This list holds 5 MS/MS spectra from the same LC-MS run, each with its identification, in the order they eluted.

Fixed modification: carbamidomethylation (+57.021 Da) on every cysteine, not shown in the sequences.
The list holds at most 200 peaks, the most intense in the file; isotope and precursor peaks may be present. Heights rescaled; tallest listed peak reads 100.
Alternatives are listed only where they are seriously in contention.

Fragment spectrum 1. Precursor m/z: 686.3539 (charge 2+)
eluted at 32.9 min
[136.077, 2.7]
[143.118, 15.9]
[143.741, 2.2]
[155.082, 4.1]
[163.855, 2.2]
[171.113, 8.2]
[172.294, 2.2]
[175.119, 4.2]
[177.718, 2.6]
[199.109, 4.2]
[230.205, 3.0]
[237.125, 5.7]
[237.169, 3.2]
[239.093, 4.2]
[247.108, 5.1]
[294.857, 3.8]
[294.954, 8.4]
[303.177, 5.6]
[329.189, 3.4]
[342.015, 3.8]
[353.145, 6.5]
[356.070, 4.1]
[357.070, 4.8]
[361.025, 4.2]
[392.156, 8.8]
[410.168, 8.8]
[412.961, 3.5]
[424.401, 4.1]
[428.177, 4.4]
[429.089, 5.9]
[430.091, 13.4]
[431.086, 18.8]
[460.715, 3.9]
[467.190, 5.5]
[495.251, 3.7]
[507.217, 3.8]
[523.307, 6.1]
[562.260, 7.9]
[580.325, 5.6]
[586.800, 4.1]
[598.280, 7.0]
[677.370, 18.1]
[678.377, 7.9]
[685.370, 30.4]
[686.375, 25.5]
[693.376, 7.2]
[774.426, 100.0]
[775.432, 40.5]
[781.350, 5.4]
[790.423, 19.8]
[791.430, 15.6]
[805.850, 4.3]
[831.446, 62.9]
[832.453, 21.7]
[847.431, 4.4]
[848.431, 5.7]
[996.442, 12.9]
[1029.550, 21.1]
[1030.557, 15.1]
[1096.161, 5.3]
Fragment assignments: y1 = 175.119; y3 = 329.189; y5 = 523.307; y6 = 580.325; y7 = 677.370; y8 = 774.426; y9 = 831.446; y11 = 1029.550; b2 = 171.113; b7 = 598.280; a2 = 143.118; internal GP = 155.082; internal PT = 199.109; y7 13C = 678.377; y8 13C = 775.432; y9 13C = 832.453; y11 13C = 1030.557
Interpretation: GLN[Deamidated]GPTGPPGPPGPR
Estimated confidence: 99%
Precursor mass error: -0.7 ppm | Backbone bonds with an ion: 9 of 14

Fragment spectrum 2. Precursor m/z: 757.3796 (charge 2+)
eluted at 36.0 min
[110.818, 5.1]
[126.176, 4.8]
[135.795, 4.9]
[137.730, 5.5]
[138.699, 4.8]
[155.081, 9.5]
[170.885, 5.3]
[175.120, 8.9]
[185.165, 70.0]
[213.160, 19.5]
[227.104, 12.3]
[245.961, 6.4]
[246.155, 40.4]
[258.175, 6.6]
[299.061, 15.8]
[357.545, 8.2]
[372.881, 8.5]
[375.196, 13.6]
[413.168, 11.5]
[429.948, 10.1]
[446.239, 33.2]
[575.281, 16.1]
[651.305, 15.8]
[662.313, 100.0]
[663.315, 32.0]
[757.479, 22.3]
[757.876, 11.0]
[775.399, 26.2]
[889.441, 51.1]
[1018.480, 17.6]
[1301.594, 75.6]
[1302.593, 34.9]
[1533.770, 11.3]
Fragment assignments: y1 = 175.120; y2 = 246.155; y3 = 375.196; y4 = 446.239; y5 = 575.281; y6 = 662.313; y7 = 775.399; y8 = 889.441; y9 = 1018.480; y12 = 1301.594; y12 2+ = 651.305; b2 = 213.160; a2 = 185.165; internal GP = 155.081; internal PE = 227.104; internal GPEE = 413.168; y6 13C = 663.315; y12 13C = 1302.593
Interpretation: IVGPEENLSQ[Deamidated]AEAR
Estimated confidence: 99%
Precursor mass error: +1.7 ppm | Backbone bonds with an ion: 10 of 13

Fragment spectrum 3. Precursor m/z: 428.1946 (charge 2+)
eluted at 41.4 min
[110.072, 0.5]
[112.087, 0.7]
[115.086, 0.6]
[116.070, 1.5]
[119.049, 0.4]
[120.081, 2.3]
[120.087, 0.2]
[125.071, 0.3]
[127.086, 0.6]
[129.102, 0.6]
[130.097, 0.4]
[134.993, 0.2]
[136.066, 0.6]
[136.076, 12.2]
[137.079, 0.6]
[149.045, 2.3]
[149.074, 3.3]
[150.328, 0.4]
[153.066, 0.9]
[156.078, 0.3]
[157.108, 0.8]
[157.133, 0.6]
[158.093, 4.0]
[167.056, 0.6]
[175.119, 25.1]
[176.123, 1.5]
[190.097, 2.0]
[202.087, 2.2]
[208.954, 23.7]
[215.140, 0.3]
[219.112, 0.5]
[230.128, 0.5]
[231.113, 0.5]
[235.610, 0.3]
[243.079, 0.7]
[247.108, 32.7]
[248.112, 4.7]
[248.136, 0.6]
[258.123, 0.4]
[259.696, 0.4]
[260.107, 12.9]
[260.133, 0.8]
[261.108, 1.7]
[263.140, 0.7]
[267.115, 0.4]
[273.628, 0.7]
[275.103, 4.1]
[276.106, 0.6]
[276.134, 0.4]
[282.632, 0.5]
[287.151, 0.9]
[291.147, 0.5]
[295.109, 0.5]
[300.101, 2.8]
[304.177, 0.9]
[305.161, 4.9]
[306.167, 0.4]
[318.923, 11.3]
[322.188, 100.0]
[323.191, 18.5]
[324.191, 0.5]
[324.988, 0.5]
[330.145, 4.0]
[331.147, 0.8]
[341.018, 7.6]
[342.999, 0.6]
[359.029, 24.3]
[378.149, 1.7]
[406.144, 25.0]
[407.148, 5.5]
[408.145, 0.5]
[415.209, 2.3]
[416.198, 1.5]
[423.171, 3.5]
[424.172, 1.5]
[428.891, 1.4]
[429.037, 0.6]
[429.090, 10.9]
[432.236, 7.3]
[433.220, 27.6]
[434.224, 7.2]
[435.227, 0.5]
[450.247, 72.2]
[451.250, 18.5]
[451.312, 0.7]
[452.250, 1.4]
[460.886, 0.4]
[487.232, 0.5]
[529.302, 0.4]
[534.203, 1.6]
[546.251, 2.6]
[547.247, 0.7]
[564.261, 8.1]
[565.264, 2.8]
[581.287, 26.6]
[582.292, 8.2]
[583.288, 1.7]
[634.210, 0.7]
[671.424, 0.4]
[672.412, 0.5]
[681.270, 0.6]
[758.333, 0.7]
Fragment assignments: y1 = 175.119; y2 = 322.188; y3 = 450.247; y4 = 581.287; y4 2+ = 291.147; b2 = 275.103; b3 = 406.144; b4 = 534.203; b5 = 681.270; y1-H2O = 157.108; y1-NH3 = 158.093; y2-H2O = 304.177; y2-NH3 = 305.161; y3-H2O = 432.236; y3-NH3 = 433.220; y4-NH3 = 564.261; y4-NH3 2+ = 282.632; a2 = 247.108; a3 = 378.149; internal MQ = 260.107; internal YM-CO = 267.115; internal QF = 276.134; internal YM = 295.109; internal YMQ = 423.171; imm. R-NH3 = 112.087; imm. F = 120.081; imm. Y = 136.076; imm. Y 13C = 137.079; y1 13C = 176.123; a2 13C = 248.112; internal MQ 13C = 261.108; b2 13C = 276.106; y2-NH3 13C = 306.167; y2 13C = 323.191; y2 13C2 = 324.191; b3 13C = 407.148; internal YMQ 13C = 424.172; y3-NH3 13C = 434.224; y3-NH3 13C2 = 435.227; y3 13C = 451.250; y3 13C2 = 452.250; y4-NH3 13C = 565.264; y4 13C = 582.292
Interpretation: [Gln->pyro-Glu]-QYMQFR
Estimated confidence: 95%
Precursor mass error: +0.2 ppm | Backbone bonds with an ion: 4 of 5

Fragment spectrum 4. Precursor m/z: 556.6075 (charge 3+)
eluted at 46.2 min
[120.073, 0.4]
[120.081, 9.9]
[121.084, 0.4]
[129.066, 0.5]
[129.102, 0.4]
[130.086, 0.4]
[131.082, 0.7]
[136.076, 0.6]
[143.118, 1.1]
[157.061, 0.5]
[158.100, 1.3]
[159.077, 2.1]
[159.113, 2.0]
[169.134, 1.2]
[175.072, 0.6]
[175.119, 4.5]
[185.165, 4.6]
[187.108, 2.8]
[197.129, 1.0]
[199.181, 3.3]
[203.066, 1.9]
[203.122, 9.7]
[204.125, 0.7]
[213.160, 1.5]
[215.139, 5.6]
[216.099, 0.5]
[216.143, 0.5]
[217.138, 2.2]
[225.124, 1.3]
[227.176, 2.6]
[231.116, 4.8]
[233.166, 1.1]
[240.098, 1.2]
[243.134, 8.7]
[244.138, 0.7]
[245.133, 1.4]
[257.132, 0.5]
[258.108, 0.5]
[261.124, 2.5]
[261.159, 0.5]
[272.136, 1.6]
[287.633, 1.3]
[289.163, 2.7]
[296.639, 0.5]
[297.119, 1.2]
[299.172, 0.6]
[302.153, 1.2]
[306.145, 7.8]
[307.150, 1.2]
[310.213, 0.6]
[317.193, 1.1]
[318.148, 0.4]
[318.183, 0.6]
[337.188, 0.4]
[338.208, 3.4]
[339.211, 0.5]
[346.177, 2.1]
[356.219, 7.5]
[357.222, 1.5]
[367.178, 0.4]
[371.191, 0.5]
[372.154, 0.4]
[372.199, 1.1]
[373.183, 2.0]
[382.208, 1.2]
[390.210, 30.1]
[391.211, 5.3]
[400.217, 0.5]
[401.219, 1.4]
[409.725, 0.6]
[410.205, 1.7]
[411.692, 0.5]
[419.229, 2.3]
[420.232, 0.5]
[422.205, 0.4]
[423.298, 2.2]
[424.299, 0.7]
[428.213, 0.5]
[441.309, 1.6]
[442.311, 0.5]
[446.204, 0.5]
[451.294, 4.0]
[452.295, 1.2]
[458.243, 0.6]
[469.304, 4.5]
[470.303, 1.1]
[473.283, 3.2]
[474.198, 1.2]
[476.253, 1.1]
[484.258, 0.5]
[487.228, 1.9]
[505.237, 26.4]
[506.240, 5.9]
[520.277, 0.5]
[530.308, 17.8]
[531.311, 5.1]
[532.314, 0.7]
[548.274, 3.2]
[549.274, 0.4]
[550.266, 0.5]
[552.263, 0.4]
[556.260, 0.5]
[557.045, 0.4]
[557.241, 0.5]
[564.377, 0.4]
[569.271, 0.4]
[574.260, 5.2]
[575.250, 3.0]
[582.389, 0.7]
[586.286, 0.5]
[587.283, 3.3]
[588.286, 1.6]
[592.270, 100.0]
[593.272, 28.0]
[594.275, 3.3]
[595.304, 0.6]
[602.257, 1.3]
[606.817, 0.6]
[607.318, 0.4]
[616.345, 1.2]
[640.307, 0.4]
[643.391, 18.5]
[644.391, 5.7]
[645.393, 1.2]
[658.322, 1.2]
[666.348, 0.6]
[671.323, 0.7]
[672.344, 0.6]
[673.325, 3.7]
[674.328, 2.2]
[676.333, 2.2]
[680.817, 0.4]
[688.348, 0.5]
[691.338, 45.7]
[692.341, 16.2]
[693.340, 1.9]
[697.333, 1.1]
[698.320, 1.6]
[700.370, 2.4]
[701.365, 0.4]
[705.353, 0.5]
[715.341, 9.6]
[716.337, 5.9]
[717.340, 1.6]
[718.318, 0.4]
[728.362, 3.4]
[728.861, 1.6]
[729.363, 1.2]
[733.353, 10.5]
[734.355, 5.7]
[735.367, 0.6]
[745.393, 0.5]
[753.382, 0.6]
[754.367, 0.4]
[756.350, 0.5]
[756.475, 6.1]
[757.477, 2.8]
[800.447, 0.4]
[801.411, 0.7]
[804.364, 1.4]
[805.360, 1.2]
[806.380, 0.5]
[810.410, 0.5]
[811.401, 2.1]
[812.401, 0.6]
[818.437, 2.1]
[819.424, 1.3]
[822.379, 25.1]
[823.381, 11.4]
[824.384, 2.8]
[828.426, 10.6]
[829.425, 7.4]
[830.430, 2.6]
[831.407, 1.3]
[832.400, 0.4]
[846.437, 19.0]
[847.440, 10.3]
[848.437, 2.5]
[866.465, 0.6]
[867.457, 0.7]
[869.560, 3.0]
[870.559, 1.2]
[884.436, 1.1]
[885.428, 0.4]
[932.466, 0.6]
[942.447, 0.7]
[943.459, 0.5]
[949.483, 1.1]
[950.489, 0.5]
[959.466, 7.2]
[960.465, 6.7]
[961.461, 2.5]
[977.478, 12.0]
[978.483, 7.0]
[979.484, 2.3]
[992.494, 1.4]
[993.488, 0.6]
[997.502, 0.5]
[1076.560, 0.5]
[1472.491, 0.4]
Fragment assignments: y1 = 175.119; y2 = 289.163; y3 = 390.210; y4 = 505.237; y5 = 592.270; y5 2+ = 296.639; y6 = 691.338; y6 2+ = 346.177; y7 = 822.379; y7 2+ = 411.692; y9 = 992.494; b2 = 159.077; b3 = 306.145; b4 = 419.229; b5 = 548.274; b6 = 676.333; b7 = 733.353; b8 = 846.437; b9 = 977.478; y2-NH3 = 272.136; y3-H2O = 372.199; y3-NH3 = 373.183; y4-H2O = 487.228; y5-H2O = 574.260; y5-H2O 2+ = 287.633; y6-H2O = 673.325; y7-H2O = 804.364; y10-NH3 2+ = 552.263; b4-H2O = 401.219; b6-H2O = 658.322; b7-H2O = 715.341; b8-H2O = 828.426; b9-H2O = 959.466; a2 = 131.082; a5 = 520.277; a7 = 705.353; a8 = 818.437; a9 = 949.483; internal VS-CO = 159.113; internal SD-CO = 175.072; internal VS = 187.108; internal SD = 203.066; internal MV-CO = 203.122; internal LE-CO = 215.139; internal TN = 216.099; internal LM-CO = 217.138; internal LE-H2O = 225.124; internal MV = 231.116; internal FL-CO = 233.166; internal EQ-H2O = 240.098; internal LE = 243.134; internal LM = 245.133; internal EQ = 258.108; internal FL = 261.159; internal QGL = 299.172; internal GLM = 302.153; internal MVS = 318.148; internal GFL = 318.183; internal LEQ = 371.191; internal LEQG = 428.213; imm. F = 120.081; imm. F 13C = 121.084; internal MV-CO 13C = 204.125; internal LE-CO 13C = 216.143; internal LE 13C = 244.138; b3 13C = 307.150; y3 13C = 391.211; b4 13C = 420.232; y4 13C = 506.240; b5 13C = 549.274; y5 13C = 593.272; y5 13C2 = 594.275; y6-H2O 13C = 674.328; y6 13C = 692.341; y6 13C2 = 693.340; b7-H2O 13C = 716.337; b7-H2O 13C2 = 717.340; b7 13C = 734.355; y7 13C = 823.381; y7 13C2 = 824.384; b8-H2O 13C = 829.425; b8-H2O 13C2 = 830.430; b8 13C = 847.440; b8 13C2 = 848.437; a9 13C = 950.489; b9-H2O 13C = 960.465; b9-H2O 13C2 = 961.461; b9 13C = 978.483; b9 13C2 = 979.484
Interpretation: TGFLEQGLMVSDTNR
Estimated confidence: 99%
Precursor mass error: +1.3 ppm | Backbone bonds with an ion: 13 of 14

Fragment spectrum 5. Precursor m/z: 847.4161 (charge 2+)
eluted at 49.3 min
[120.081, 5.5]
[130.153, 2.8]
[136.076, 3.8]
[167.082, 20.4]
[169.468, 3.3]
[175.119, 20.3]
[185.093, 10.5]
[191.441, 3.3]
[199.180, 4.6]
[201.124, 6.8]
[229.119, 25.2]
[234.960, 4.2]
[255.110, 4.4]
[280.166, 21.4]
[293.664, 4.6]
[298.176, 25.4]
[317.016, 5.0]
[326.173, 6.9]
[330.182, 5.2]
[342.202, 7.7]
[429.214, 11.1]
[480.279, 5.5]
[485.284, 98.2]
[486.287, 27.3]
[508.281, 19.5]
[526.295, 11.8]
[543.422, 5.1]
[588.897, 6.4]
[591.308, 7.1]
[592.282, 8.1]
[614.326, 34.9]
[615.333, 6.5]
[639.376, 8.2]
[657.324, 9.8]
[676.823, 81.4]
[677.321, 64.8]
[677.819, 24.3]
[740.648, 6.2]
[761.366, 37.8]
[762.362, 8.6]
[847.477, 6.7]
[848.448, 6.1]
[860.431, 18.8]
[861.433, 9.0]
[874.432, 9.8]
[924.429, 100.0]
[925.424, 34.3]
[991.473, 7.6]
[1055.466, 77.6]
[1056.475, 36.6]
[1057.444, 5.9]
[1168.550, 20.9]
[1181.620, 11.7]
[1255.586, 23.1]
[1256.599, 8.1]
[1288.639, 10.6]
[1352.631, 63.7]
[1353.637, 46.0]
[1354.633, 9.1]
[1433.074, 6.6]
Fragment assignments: y1 = 175.119; y4 = 485.284; y5 = 614.326; y6 = 761.366; y7 = 924.429; y8 = 1055.466; y9 = 1168.550; y10 = 1255.586; y11 = 1352.631; y11 2+ = 676.823; b2 = 229.119; b3 = 342.202; b5 = 526.295; b6 = 639.376; y7-CH4SO = 860.431; y8-CH4SO = 991.473; y11-CH4SO = 1288.639; b5-H2O = 508.281; a2 = 201.124; internal PS-H2O = 167.082; internal PS = 185.093; internal IPS-H2O = 280.166; internal IPS = 298.176; internal DIP = 326.173; internal PSLMY = 592.282; imm. Y = 136.076; y4 13C = 486.287; y5 13C = 615.333; y11 2+ 13C = 677.321; y11 2+ 13C2 = 677.819; y6 13C = 762.362; y7-CH4SO 13C = 861.433; y7 13C = 925.424; y8 13C = 1056.475; y10 13C = 1256.599; y11 13C = 1353.637; y11 13C2 = 1354.633
Interpretation: IDIPSLMYM[Oxidation]EPNVR
Estimated confidence: 99%
Precursor mass error: -2.3 ppm | Backbone bonds with an ion: 10 of 13

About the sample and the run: The sample comes from Homo sapiens. The protease used was trypsin. The spectra were recorded with HCD fragmentation.